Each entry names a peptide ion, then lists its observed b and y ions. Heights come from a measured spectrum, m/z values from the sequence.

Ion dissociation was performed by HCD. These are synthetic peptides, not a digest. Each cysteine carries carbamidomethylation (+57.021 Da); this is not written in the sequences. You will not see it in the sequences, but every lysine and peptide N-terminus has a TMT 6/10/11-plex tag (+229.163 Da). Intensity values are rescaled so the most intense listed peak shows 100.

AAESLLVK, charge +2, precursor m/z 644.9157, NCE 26
301.207 43 b1
372.244 24 b2
376.276 100 y1
475.344 55 y2
501.287 50 b3
588.319 26 b4
588.428 43 y3
701.403 42 b5
701.512 17 y4
788.544 47 y5
814.487 76 b6
913.556 59 b7
917.587 22 y6
988.624 32 y7

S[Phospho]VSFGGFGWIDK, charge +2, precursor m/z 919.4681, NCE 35
376.276 100 y1
397.169 20 b1
491.303 30 y2
496.237 2 b2
583.269 1 b3
604.387 20 y3
730.337 2 b4
787.359 2 b5
790.466 7 y4
844.380 2 b6
847.488 19 y5
991.449 2 b7
994.556 4 y6
1048.470 2 b8
1051.577 7 y7
1108.599 17 y8
1255.667 8 y9
1342.699 11 y10
1441.768 5 y11

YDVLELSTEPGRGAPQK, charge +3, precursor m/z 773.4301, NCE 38
376.276 59 y1
393.234 18 b1
504.334 8 y2
508.260 100 b2
520.314 29 y8²⁺
601.387 51 y3
607.329 46 b3
672.424 10 y4
720.413 38 b4
729.446 16 y5
735.417 6 y12²⁺
849.456 52 b5
856.481 4 y14²⁺
962.540 12 b6
963.528 8 y16²⁺
1039.621 15 y8
1049.572 8 b7
1269.711 4 y10
1279.662 5 b9
1356.743 6 y11

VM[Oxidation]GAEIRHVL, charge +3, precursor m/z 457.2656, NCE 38
132.102 17 y1
231.170 15 y2
319.211 8 y5²⁺
329.239 62 b1
368.229 11 y3
476.274 14 b2
501.784 100 b7²⁺
524.330 69 y4
533.295 54 b3
570.313 43 b8²⁺
604.333 12 b4
637.414 26 y5
733.375 17 b5
766.457 28 y6
846.459 7 b6
894.516 10 y8
1002.560 4 b7

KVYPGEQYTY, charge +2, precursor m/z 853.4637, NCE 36
182.081 8 y1
283.129 12 y2
502.321 13 b5²⁺
566.842 65 b6²⁺
587.428 39 b1
630.871 100 b7²⁺
686.497 32 b2
712.403 16 b8²⁺
762.927 4 b9²⁺
849.560 48 b3
857.368 5 y7
1003.634 7 b5
1020.431 2 y8
1132.677 30 b6
1260.735 14 b7
1423.799 1 b8

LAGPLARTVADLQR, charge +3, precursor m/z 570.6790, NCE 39
175.119 46 y1
303.178 3 y2
343.254 13 b1
414.291 8 b2
416.262 69 y3
454.798 12 b7²⁺
471.313 34 b3
479.775 2 y8²⁺
505.321 3 b8²⁺
515.294 2 y9²⁺
531.289 6 y4
554.856 4 b9²⁺
568.366 2 b4
590.374 6 b10²⁺
602.326 12 y5
620.362 2 y11²⁺
647.888 100 b11²⁺
681.450 12 b5
684.391 12 y13²⁺
701.394 8 y6
704.430 11 b12²⁺
752.487 4 b6
768.459 10 b13²⁺
802.442 11 y7